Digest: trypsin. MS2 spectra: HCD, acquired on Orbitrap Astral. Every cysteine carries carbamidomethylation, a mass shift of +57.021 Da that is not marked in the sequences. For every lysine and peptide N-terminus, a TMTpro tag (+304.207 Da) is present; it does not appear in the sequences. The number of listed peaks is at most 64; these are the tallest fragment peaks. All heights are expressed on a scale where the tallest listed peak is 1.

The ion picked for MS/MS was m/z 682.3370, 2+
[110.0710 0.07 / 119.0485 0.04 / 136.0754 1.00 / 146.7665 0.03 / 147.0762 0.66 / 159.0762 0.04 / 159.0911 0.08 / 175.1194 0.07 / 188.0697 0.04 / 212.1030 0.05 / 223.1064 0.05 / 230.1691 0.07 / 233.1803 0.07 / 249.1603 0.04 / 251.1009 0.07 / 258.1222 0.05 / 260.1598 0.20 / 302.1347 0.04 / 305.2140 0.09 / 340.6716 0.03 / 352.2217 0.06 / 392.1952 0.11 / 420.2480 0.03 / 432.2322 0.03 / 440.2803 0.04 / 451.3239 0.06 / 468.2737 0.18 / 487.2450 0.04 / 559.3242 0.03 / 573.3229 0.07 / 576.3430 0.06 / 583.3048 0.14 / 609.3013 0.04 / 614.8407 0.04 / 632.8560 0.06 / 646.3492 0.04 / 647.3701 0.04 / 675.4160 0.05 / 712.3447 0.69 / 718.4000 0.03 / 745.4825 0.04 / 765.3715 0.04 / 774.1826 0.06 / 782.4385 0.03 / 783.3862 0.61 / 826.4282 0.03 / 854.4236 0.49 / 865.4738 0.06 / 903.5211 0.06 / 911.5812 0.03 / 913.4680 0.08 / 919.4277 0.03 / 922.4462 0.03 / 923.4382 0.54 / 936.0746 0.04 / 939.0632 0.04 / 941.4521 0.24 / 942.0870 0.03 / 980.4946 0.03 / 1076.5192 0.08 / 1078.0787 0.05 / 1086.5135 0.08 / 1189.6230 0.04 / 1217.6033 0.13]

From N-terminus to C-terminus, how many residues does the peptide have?
9 residues long.

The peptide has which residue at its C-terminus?
Q, that is, glutamine.

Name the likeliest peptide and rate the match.
YDEAASYIQ
Posterior probability: 99%
Other possibilities: none

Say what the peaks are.
ion	m/z
Y immonium	136.08
y1	147.08
AS internal	159.08
SY-CO internal	223.11
SY internal	251.10
y2	260.16
intact tag	305.21
a1	440.28
b1	468.27
b2	583.30
b3	712.34
b4-H2O	765.37
b4	783.39
a5	826.43
b5	854.42
b6-H2O	923.44
b6	941.45
b7-H2O	1086.51
b8	1217.60

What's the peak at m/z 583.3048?
m/z: 583.3048 | Ion: b2 | Description: the first 2 residues (YD), charge 1+

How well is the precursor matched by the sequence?
The calculated m/z is 682.3387, so the error is -2.5 ppm.